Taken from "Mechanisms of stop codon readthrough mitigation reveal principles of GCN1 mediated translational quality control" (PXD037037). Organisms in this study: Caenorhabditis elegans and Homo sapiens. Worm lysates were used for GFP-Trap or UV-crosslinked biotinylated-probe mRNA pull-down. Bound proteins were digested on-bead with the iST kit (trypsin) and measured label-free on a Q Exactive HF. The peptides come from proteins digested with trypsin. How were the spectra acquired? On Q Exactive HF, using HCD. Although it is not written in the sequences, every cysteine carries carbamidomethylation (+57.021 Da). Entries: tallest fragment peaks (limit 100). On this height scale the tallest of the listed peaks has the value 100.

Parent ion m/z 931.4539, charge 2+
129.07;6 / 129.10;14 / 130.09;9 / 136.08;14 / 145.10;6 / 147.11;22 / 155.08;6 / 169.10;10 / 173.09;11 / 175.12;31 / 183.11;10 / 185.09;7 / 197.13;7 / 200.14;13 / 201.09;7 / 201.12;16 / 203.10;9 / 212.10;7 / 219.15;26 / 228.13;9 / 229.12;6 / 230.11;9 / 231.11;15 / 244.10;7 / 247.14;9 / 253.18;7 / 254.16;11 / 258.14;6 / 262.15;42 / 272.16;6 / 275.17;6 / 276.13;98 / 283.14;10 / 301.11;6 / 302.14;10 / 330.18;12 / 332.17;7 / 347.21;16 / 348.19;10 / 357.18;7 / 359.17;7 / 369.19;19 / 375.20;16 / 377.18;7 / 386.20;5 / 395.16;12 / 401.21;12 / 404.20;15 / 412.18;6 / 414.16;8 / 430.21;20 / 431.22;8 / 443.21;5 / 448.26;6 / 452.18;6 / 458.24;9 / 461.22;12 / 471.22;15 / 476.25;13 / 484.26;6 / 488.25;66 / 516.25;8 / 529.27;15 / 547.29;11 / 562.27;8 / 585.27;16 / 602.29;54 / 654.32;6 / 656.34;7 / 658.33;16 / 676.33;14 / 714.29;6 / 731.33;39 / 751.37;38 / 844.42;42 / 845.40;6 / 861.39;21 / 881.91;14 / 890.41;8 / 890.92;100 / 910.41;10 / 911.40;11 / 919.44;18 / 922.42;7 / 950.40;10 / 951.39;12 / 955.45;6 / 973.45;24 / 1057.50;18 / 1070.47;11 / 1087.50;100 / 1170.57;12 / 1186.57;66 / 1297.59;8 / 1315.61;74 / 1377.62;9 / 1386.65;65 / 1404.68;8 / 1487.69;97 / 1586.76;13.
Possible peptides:
1. GAFVTAEVNEIENPESR (confidence 99%)
Mass error: +4.2 ppm
Intensity explained: 62%
Protein match: Transmembrane matrix receptor MUP-4 (mup-4, Q21281)
Location: 1549-1565
Measured neutral mass: 1860.893 Da
Stretches of unproven order: G1-A2, P14-E15
Peak labels: 175.12 y1 | 262.15 y2 | 488.25 y4 | 602.29 y5 | 731.33 y6 | 844.42 y7 | 973.45 y8 | 1087.50 y9 | 1186.57 y10 | 1315.61 y11 | 1386.65 y12 | 1487.69 y13 | 1586.76 y14 | 129.07 b2 | 276.13 b3 | 375.20 b4 | 476.25 b5 | 547.29 b6 | 676.33 b7 | 471.22 y4-NH3 | 585.27 y5-NH3 | 955.45 y8-H2O | 1070.47 y9-NH3 | 458.24 b5-H2O | 529.27 b6-H2O | 347.21 a4 | 448.26 a5 | 145.10 internal-TA-CO | 155.08 internal-TA-H2O | 173.09 internal-TA | 183.11 internal-VT-H2O | 201.09 internal-AE | 201.12 internal-VT | 212.10 internal-NP | 219.15 internal-FV-CO | 229.12 internal-EV | 244.10 internal-NE | 247.14 internal-FV | 272.16 internal-VTA | 302.14 internal-TAE | 330.18 internal-FVT-H2O | 348.19 internal-FVT | 357.18 internal-NEI